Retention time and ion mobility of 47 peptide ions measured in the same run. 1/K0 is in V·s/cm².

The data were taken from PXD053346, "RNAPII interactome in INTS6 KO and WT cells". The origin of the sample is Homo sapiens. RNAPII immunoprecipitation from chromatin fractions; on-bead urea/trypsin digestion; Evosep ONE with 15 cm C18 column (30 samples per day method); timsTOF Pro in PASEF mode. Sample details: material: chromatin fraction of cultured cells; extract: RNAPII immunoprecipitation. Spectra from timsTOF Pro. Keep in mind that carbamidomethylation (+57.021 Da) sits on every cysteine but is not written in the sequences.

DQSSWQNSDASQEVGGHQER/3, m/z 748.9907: 13.3 min, 1/K0 0.928
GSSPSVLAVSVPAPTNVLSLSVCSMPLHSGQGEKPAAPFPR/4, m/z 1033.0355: 39.2 min, 1/K0 1.139
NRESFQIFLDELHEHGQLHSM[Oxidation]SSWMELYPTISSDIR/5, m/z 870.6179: 39.2 min, 1/K0 0.951
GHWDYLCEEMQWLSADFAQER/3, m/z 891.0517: 42.7 min, 1/K0 0.958
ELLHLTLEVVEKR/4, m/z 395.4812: 29.2 min, 1/K0 0.766
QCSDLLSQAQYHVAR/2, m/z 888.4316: 20.5 min, 1/K0 1.104
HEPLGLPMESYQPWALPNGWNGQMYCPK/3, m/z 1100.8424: 39.7 min, 1/K0 1.051
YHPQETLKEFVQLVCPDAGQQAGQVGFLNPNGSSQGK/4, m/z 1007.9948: 39.3 min, 1/K0 0.941
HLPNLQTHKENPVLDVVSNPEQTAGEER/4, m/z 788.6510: 22.9 min, 1/K0 0.904
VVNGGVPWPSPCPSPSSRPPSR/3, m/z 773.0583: 22.6 min, 1/K0 0.874
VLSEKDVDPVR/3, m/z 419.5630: 14.6 min, 1/K0 0.736
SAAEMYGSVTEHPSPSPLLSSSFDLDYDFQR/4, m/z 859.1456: 37.6 min, 1/K0 1.070
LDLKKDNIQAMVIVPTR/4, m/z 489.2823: 27.2 min, 1/K0 0.837
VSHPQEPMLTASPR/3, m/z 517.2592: 14.8 min, 1/K0 0.814
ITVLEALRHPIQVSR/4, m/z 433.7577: 28.1 min, 1/K0 0.774
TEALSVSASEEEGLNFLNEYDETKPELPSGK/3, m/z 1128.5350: 37.1 min, 1/K0 1.065
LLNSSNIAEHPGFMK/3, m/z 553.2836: 21.7 min, 1/K0 0.832
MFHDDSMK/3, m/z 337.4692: 10.0 min, 1/K0 0.688
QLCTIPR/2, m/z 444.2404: 14.3 min, 1/K0 0.774
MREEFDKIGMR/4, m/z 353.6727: 15.9 min, 1/K0 0.707
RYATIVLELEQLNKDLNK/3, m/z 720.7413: 37.2 min, 1/K0 0.930
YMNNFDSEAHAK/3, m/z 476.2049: 12.4 min, 1/K0 0.772
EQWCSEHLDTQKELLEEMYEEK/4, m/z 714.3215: 29.5 min, 1/K0 0.934
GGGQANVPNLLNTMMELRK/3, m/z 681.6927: 36.9 min, 1/K0 0.884
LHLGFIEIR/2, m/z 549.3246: 32.4 min, 1/K0 0.880
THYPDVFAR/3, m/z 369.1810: 18.4 min, 1/K0 0.725
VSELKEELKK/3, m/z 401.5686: 9.1 min, 1/K0 0.694
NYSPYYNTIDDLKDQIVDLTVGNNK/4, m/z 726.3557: 42.4 min, 1/K0 0.930
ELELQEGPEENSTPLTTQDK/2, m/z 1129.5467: 23.8 min, 1/K0 1.195
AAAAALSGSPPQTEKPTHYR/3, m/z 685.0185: 11.6 min, 1/K0 0.866
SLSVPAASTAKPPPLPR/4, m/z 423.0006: 13.3 min, 1/K0 0.768
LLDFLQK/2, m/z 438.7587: 30.3 min, 1/K0 0.770
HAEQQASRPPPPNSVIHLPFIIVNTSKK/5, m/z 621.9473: 28.2 min, 1/K0 0.909
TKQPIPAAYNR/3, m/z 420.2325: 11.0 min, 1/K0 0.726
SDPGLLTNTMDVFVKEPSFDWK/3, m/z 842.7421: 41.7 min, 1/K0 0.951
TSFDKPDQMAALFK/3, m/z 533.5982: 28.6 min, 1/K0 0.796
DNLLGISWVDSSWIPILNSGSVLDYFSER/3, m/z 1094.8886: 43.0 min, 1/K0 1.075
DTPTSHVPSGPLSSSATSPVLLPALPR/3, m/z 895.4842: 35.3 min, 1/K0 0.975
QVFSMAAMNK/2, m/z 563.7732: 22.3 min, 1/K0 0.864
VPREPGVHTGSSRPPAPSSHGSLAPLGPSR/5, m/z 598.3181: 13.8 min, 1/K0 0.930
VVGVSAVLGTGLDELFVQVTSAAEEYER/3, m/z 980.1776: 43.0 min, 1/K0 1.139
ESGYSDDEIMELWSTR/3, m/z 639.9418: 37.6 min, 1/K0 0.836
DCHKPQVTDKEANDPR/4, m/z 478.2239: 6.2 min, 1/K0 0.784
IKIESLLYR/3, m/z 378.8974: 26.0 min, 1/K0 0.722
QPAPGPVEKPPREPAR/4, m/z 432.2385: 9.6 min, 1/K0 0.783
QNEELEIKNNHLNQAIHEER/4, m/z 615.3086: 15.7 min, 1/K0 0.859
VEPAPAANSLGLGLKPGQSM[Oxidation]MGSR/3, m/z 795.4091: 23.8 min, 1/K0 0.919